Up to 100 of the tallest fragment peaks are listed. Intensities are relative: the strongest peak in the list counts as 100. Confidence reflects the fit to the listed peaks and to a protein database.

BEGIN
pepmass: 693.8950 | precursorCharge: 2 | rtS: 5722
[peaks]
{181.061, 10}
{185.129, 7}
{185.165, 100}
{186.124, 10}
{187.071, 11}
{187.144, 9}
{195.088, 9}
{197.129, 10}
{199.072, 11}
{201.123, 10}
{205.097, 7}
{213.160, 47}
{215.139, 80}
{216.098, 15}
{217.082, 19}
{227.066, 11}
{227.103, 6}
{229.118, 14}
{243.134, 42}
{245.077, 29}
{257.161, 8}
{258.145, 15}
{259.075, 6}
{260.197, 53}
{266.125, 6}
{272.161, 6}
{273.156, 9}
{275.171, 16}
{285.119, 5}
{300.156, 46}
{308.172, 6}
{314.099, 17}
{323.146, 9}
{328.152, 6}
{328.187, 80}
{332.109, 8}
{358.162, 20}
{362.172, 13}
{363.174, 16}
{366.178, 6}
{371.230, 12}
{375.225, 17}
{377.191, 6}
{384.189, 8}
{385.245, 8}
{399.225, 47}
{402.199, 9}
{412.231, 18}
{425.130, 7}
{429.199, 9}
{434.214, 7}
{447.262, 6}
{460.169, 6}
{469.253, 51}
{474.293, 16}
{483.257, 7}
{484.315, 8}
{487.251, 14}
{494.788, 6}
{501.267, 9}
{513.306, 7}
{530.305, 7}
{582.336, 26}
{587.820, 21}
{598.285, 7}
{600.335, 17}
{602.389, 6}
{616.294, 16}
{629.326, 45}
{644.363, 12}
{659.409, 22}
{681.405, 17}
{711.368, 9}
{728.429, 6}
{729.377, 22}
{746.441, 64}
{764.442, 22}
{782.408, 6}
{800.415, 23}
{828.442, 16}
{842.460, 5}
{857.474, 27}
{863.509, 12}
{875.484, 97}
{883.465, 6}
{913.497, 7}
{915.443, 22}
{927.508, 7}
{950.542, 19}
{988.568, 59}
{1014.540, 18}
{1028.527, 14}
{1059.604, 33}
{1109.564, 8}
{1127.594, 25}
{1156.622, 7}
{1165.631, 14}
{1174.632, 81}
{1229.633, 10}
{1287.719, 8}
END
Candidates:
#1 VLDAIESGKVDLK (secure, 99%)
Mods: none
Elemental formula: C61H107N15O21
Calculated monoisotopic mass: 1385.7766 Da
Share of listed intensity explained: 53%
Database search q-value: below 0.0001
Protein: Glutamine synthetase (glnA, Q8KCK4)
Position in protein: 407-419
Protein's organism: Chlorobaculum tepidum
Observed mass: 1385.775 Da
Order not shown by the fragments: L12-K13
Peak assignments: {"y2": 260.197, "y3": 375.225, "y4": 474.293, "y5": 602.389, "y6": 659.409, "y7": 746.441, "y8": 875.484, "y9": 988.568, "y9(2+)": 494.788, "y10": 1059.604, "y10(2+)": 530.305, "y11": 1174.632, "y11(2+)": 587.820, "y12": 1287.719, "y12(2+)": 644.363, "b2": 213.160, "b3": 328.187, "b4": 399.225, "b9": 913.497, "b11": 1127.594, "y7-H2O": 728.429, "y8-H2O": 857.474, "y11-H2O": 1156.622, "a2": 185.165, "a4": 371.230, "int(AI)": 185.129, "int(GK)": 186.124, "int(DA)": 187.071, "int(ES-H2O)": 199.072, "int(LD-CO)": 201.123, "int(ES)": 217.082, "int(LD)": 229.118, "int(SGK)": 273.156, "int(LDA)": 300.156, "int(ESGK)": 402.199, "int(DAIE)": 429.199}
Likely interfering peptide: LEDESAGFSQSVM[Oxidation]VIGHQK (3+), giving b2 243.134, y2 275.171, b3 358.162, y3 412.231, y4 469.253, y5 582.336, y6 681.405, y7 828.442, y8 927.508, y9 1014.540, y11 1229.633

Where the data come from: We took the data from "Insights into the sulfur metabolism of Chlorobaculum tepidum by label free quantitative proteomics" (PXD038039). The sample is from Chlorobaculum tepidum TLS. Conditions of this sample: material: whole cell lysate; time: 40 hours post incubation. The digestion used trypsin. MS/MS fragmentation: HCD.